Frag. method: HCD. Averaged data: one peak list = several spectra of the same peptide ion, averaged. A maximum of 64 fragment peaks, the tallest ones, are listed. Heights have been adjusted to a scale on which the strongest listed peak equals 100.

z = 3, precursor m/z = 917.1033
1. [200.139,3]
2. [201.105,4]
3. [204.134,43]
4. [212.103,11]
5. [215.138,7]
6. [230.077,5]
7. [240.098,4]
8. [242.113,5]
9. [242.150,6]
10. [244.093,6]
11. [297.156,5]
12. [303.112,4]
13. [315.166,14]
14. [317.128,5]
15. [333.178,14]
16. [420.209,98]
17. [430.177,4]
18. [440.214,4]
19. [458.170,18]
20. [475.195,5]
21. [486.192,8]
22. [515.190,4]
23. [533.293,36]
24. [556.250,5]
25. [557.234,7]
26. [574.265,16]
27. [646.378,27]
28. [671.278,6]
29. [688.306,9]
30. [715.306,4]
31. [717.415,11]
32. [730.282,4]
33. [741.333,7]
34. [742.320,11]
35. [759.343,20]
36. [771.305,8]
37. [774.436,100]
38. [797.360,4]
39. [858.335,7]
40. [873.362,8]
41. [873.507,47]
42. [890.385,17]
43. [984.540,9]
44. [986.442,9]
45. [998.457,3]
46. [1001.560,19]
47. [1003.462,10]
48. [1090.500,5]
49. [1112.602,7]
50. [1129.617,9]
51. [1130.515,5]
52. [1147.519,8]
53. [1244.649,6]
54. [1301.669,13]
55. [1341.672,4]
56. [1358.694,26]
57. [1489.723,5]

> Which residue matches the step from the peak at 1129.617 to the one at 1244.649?
The two peaks differ by 115.032; this matches aspartate (D), residue mass 115.027.

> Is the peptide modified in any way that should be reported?
The answer is yes: oxidation on M14.

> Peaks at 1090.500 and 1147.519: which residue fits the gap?
For a gap of 57.019, the match is glycine (G), with residue mass 57.021.

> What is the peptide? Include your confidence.
  ATGMNVNAMLSGPM(ox)GGDQQVGALISEGK | 0.99

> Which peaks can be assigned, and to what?
ion	m/z
y2 +GK	204.13
y3 +E	333.18
y4 +S	420.21
y5 +I	533.29
y6 +L	646.38
y7 +A	717.42
y8 +G	774.44
y9 +V	873.51
y10 +Q	1001.56
y11 +Q	1129.62
y12 +D	1244.65
y13 +G	1301.67
y14 +G	1358.69
b5	475.20
b6 +V	574.27
b7 +N	688.31
b8 +A	759.34
b9 +M	890.39
b10 +L	1003.46
b11 +S	1090.50
b12 +G	1147.52
y3-18	315.17
y10-17	984.54
y11-17	1112.60
y14-17	1341.67
b3-18	212.10
b5-17	458.17
b6-18	556.25
b6-17	557.23
b7-17	671.28
b8-18	741.33
b8-17	742.32
b9-17	873.36
b10-17	986.44
GGD internal	230.08
SGP internal	242.11
GAL internal	242.15
DQ internal	244.09
GMN internal	303.11
NAM internal	317.13

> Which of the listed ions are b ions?
b5, b6, b7, b8, b9, b10, b11 and b12.

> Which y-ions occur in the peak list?
y2, y3, y4, y5, y6, y7, y8, y9, y10, y11, y12, y13 and y14.